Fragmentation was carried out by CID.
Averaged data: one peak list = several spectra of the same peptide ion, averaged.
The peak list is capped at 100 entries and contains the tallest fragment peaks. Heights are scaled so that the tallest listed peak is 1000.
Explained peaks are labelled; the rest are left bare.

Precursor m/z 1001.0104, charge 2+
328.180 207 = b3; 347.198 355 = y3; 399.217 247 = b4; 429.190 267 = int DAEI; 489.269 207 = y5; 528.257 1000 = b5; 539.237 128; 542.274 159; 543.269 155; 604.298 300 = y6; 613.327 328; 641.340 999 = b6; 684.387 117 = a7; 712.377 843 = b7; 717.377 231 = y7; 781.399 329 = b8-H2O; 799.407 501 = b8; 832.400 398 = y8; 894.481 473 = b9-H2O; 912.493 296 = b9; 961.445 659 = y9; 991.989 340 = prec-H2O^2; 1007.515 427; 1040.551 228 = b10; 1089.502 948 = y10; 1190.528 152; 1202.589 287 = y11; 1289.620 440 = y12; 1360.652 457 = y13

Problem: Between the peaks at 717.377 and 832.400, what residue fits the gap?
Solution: The gap comes to 115.023. The residue that fits is aspartate (D), residue mass 115.027.

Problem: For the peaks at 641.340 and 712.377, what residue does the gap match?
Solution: The gap is 71.037, which matches alanine (A), residue mass 71.037.

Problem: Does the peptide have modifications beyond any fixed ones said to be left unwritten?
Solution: No.

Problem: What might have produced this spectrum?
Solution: LVDAEIASLQEDLDAATAR
Confidence: very strong

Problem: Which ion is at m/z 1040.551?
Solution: Ion: b10. m/z: 1040.551. Corresponds to the first 10 residues (LVDAEIASLQ), charge 1+.

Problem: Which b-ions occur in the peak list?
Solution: b3, b4, b5, b6, b7, b8, b9 and b10.

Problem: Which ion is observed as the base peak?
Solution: The identity of the m/z 528.257 peak is b5: the first 5 residues (LVDAE), charge 1+.